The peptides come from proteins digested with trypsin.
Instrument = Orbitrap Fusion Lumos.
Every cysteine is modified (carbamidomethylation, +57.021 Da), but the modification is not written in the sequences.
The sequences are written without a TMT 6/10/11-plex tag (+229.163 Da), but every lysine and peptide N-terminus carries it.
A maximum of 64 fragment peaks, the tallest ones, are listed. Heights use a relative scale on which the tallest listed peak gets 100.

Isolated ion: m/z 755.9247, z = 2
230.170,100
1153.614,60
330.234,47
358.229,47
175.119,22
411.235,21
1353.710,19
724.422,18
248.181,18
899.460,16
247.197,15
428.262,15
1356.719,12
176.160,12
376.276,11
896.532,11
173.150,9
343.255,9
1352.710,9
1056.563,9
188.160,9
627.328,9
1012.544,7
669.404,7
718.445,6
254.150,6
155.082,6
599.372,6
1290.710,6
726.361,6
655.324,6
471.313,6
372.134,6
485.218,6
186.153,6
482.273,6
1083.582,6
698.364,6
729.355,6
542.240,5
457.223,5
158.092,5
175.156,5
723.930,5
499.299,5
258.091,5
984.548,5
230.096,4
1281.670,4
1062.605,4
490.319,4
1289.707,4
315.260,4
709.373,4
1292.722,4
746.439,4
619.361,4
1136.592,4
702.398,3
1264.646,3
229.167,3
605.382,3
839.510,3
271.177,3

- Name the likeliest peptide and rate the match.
  QPCGGLGLAPGVR (prob. 0.99)

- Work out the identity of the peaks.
  y1 (175.119), y4 (428.262), y5 (499.299), y7 (669.404), y9 (839.510), y10 (896.532), y11 (1056.563), y12 (1153.614), b1 (358.229), b5 (729.355), b7 (899.460), b8 (1012.544), b9 (1083.582), y1-17 (158.092), y4-17 (411.235), y5-17 (482.273), y12-17 (1136.592), a1 (330.234), a8 (984.548), PG internal (155.082), PC-28 internal (230.096), PGV internal (254.150), PC internal (258.091), PCGG internal (372.134), PCGGL internal (485.218), PCGGLG internal (542.240), cleaved tag (230.170)

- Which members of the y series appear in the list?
  y1, y4, y5, y7, y9, y10, y11 and y12.

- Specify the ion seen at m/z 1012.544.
  Ion b8 is the peak at m/z 1012.544: the first 8 residues (QPCGGLGL), charge 1+.

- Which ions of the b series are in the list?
  b1, b5, b7, b8 and b9.

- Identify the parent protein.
  Hyaluronan and proteoglycan link protein 3 (Hapln3, Q80WM5), residues 231 to 243.